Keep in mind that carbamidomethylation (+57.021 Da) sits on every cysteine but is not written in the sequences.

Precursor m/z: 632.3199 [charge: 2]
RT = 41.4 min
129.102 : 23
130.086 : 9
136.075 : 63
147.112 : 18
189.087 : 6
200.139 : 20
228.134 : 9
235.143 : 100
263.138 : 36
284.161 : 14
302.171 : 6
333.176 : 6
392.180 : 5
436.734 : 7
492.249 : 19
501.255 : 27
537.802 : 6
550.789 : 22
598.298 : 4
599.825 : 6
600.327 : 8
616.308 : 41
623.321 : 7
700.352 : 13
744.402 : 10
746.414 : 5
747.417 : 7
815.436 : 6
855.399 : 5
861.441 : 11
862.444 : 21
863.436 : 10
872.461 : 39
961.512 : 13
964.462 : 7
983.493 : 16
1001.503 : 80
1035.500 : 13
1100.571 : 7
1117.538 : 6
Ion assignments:
147.11: y1 +K
333.18: y3 +GE
616.31: y5 +PW
744.40: y6 +K
815.44: y7 +A
872.46: y8 +G
436.73: y8^2
1001.50: y9 +E
501.26: y9^2
1100.57: y10 +V
550.79: y10^2
263.14: b2 +YV
392.18: b3 +E
1117.54: b10
129.10: y1-18
130.09: y1-17
598.30: y5-18
983.49: y9-18
492.25: y9-18^2
235.14: a2
623.32: parent-18^2
200.14: internal AK
136.08: Imm-Y
Top candidate: YVEGAKPWGEK
Conf.: 0.99
Other candidates: none close
Monoisotopic mass: 1262.6295 Da; Precursor mass error: -3.4 ppm; Residues whose order the peaks leave open: P7-W8, G9-E10

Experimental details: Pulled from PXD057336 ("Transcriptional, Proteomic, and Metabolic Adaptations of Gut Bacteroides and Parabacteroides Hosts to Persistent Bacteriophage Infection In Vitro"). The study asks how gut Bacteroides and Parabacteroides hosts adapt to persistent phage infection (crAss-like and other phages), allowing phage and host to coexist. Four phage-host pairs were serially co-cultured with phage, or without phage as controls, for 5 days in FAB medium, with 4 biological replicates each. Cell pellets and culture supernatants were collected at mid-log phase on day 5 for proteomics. Peptides were generated by digestion with trypsin. How were the spectra acquired? On Orbitrap Exploris 480, using HCD.